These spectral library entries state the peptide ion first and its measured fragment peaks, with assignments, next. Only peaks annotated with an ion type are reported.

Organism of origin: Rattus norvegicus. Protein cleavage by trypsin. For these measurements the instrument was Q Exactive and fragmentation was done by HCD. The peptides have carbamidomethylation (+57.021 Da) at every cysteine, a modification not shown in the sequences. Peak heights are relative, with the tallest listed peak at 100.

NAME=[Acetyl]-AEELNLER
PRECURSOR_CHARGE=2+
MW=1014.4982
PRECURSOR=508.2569
#m/z,intensité,attribution
158.092,13,y1-NH3
175.119,100,y1
243.097,43,b2
304.160,26,y2
372.140,21,b3
417.245,33,y3
514.260,16,y4-NH3
531.287,90,y4
644.371,77,y5
773.416,53,y6
884.450,14,y7-H2O
//
Assignment confidence: very strong